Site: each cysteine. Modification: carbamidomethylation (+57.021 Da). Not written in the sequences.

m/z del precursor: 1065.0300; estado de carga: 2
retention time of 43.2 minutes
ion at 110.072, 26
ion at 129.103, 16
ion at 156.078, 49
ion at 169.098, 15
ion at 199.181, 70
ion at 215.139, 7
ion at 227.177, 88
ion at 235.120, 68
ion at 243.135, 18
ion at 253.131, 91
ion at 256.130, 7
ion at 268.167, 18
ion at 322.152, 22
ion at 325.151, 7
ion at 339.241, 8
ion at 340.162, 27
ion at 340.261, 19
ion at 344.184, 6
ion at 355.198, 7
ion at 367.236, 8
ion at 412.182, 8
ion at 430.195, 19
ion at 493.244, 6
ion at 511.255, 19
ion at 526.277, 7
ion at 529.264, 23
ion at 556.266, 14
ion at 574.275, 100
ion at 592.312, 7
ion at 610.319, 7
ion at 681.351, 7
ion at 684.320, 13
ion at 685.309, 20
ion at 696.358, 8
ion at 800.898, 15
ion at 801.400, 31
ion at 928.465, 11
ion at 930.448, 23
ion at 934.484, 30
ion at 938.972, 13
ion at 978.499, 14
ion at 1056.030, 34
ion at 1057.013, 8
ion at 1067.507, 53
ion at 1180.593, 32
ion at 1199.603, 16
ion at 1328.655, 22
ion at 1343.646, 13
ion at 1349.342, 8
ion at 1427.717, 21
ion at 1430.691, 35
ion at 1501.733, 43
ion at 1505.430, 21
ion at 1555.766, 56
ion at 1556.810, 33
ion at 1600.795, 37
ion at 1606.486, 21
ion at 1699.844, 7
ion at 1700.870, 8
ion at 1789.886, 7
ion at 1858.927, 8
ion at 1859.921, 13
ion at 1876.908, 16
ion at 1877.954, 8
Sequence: SSSPAVVASYLHEVQPHSPH
Confidence in the match: 99%
Modified residues: none | Elemental formula: C94H141N27O30 | Monoisotopic mass: 2128.0338 Da | Mass error: +5.5 ppm | Neutral mass: 2128.045 Da
Ions assigned: 110.072 H immonium | 156.078 y1 | 169.098 internal PA | 235.120 y2-H2O | 253.131 y2 | 256.130 internal SPA | 268.167 internal PAV | 322.152 y3-H2O | 340.162 y3 | 355.198 internal SPAV | 367.236 internal PAVV | 412.182 b5-H2O | 430.195 b5 | 511.255 b6-H2O | 529.264 b6 | 556.266 y5-H2O | 574.275 y5 | 610.319 b7-H2O | 681.351 b8-H2O | 684.320 y6-H2O | 685.309 y6-NH3 | 800.898 y14 2+ | 801.400 y7 | 930.448 y8 | 934.484 y17 2+ | 938.972 b18 2+ | 978.499 b19-H2O 2+ | 1056.030 parent-H2O 2+ | 1067.507 y9 | 1180.593 y10 | 1199.603 b12 | 1328.655 b13 | 1343.646 y11 | 1427.717 b14 | 1430.691 y12 | 1501.733 y13 | 1555.766 b15 | 1600.795 y14 | 1699.844 y15 | 1789.886 b17 | 1858.927 b18-H2O | 1859.921 b18-NH3 | 1876.908 b18

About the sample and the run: The sample was prepared from Homo sapiens. Precursors were fragmented using HCD.